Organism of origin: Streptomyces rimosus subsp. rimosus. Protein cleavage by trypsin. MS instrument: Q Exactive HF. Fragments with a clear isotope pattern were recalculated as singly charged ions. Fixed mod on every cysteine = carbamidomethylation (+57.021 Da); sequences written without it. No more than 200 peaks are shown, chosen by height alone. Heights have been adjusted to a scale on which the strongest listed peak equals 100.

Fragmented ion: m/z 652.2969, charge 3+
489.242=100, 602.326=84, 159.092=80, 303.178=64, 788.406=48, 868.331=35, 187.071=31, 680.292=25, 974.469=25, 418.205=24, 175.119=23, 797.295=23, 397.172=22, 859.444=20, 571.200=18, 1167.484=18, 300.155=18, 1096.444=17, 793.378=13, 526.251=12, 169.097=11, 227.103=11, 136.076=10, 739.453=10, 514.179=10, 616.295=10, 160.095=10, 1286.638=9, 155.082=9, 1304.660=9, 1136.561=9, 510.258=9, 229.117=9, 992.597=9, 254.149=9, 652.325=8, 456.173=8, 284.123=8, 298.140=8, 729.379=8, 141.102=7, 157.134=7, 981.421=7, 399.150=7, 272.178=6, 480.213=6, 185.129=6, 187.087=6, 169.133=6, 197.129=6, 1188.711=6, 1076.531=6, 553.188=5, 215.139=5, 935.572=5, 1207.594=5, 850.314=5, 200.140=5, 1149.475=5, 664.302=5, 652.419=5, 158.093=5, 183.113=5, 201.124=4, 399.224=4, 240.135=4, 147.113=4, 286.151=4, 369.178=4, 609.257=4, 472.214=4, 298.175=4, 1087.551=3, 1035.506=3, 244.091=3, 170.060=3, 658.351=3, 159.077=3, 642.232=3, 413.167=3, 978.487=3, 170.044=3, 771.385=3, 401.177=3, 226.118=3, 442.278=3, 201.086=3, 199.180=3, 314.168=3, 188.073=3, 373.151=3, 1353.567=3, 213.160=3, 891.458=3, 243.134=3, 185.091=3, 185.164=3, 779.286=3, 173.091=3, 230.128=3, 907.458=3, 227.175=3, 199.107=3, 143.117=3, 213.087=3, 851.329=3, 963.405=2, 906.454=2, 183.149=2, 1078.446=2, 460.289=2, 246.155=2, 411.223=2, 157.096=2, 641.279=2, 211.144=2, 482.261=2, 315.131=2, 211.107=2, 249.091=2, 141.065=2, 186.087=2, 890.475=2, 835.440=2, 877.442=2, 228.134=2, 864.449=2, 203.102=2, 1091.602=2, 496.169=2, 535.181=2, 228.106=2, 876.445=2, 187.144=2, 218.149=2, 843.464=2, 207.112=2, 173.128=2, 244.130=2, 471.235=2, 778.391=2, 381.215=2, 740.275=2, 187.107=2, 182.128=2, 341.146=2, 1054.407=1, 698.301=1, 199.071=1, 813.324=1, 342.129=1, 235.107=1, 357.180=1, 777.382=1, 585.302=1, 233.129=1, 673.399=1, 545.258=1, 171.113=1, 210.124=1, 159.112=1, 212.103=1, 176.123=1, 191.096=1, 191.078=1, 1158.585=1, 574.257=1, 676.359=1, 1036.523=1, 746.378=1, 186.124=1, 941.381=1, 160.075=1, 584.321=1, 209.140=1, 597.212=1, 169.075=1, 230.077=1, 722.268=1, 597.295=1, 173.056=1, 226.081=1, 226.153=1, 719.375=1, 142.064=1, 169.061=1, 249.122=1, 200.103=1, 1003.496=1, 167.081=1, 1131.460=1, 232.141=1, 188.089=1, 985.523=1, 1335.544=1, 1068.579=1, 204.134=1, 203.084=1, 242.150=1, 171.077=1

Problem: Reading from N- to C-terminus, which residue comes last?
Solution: Arginine, written R.

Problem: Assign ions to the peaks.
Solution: 175.119 y1+, 246.155 y2+, 303.178 y3+, 418.205 y4+, 489.242 y5+, 602.326 y6+, 788.406 y7+, 859.444 y8+, 974.469 y9+, 1087.551 y10+, 1158.585 y11+, 155.082 b2+, 284.123 b3+, 341.146 b4+, 456.173 b5+, 571.200 b6+, 797.295 b8+, 868.331 b9+, 981.421 b10+, 1096.444 b11+, 1167.484 b12+, 1353.567 b13+, 158.093 y1-NH3+, 286.151 y3-NH3+, 401.177 y4-NH3+, 471.235 y5-H2O+, 472.214 y5-NH3+, 584.321 y6-H2O+, 585.302 y6-NH3+, 771.385 y7-NH3+, 553.188 b6-H2O+, 779.286 b8-H2O+, 963.405 b10-H2O+, 1149.475 b12-H2O+, 1335.544 b13-H2O+, 157.134 internal AL-CO, 159.077 internal EG-CO, 169.061 internal EG-H2O, 173.056 internal GD, 173.091 internal EA-CO, 185.091 internal DP-CO, 185.129 internal AL, 187.071 internal EG, 199.107 internal PE-CO, 201.086 internal EA, 201.124 internal LD-CO, 213.087 internal DP, 227.103 internal PE, 229.117 internal LD, 244.091 internal ADG, 298.140 internal PEA, 300.155 internal ALD, 315.131 internal ADGA, 342.129 internal DPE, 357.180 internal LADG, 373.151 internal DAW, 399.150 internal PEGD, 411.223 internal PEAL, 413.167 internal DPEA, 514.179 internal PEGDD, 526.251 internal PEALD, 159.092 W immonium, 160.095 W immonium isotope, 176.123 y1+ isotope, 228.106 internal PE isotope

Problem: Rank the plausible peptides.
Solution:
* GPEGDDPEALDAWLADGAR	99%

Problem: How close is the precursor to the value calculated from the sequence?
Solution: Calculation gives m/z 652.2974, hence an error of -0.8 ppm.

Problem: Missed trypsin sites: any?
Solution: No missed cleavages.